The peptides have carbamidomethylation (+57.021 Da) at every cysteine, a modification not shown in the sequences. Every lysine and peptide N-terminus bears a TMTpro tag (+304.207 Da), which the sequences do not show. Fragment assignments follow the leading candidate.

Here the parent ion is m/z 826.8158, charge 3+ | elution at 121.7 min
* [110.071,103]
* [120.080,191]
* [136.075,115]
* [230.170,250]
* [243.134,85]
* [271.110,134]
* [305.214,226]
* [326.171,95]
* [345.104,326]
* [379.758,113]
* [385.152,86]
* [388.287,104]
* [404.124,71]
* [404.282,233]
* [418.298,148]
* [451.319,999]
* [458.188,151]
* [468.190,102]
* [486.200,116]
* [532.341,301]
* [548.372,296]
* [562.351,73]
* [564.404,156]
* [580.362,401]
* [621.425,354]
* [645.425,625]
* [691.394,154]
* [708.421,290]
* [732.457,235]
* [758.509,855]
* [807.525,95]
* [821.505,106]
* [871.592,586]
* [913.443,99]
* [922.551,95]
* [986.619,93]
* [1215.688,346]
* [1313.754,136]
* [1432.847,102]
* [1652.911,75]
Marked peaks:
- 451.319: y1 +K
- 580.362: y2 +E
- 708.421: y3 +Q
- 821.505: y4 +L
- 922.551: y5 +T
- 404.282: b1 +V
- 532.341: b2 +Q
- 645.425: b3 +L
- 758.509: b4 +L
- 871.592: b5 +L
- 986.619: b6 +N[+0.9840]
- 1215.688: b9 +GGD
- 562.351: y2-H2O
- 691.394: y3-NH3
- 243.134: internal LE
- 345.104: internal N[+0.9840]GGD
- 305.214: cleaved tag
Candidate sequences:
- VQLLLN[+0.9840]GGDVLETLQEK, probability 0.99
Modified residues: deamidation on N6 | Theoretical neutral mass: 2477.4238 Da | Precursor mass error: +0.7 ppm | Bonds covered: 12 of 16 | Organism: Mus musculus | Observed mass: 2477.426 Da

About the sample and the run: Origin (species): Mus musculus. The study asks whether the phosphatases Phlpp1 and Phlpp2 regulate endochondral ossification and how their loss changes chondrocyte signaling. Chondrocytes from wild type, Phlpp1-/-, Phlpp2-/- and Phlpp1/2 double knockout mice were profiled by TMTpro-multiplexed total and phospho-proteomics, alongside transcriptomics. Sample conditions: material: chondrocytes; extract: total protein (unenriched); fraction: 06. The enzyme used for digestion was trypsin. The mass spectrometer was Orbitrap Fusion Lumos.